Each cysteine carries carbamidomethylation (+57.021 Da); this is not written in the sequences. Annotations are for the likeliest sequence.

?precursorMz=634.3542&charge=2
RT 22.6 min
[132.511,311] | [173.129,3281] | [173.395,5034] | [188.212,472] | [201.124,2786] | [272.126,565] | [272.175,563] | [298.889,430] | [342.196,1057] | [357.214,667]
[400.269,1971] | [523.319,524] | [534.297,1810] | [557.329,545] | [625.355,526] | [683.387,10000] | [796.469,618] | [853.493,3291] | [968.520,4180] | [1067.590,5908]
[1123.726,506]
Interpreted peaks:
272.175 y2 +PR
400.269 y3 +K
683.387 y6 +PAD
342.196 y6^2
796.469 y7 +L
853.493 y8 +G
968.520 y9 +D
1067.590 y10 +V
534.297 y10^2
201.124 b2 +TV
173.129 a2
625.355 precursor-18^2
272.126 internal-VDG
ID: TVVDGLPADKPR
Confidence: 0.99
Mods: none
Chemical formula: C55H94N16O18
Theoretical neutral mass: 1266.6932 Da
Matched intensity: 81%
Bonds covered: 7 of 11
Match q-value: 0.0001
Organism: Ferrimicrobium acidiphilum
Neutral mass: 1266.694 Da

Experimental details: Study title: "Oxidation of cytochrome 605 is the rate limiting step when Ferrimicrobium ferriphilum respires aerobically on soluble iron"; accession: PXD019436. Source species: Ferrimicrobium acidiphilum DSM 19497. The sample: run type: fraction series; strain: DSM 19497; material: cells; fraction: basic reverse phase fraction 05. The protease here was trypsin. MS2 spectra: HCD, acquired on Orbitrap Fusion.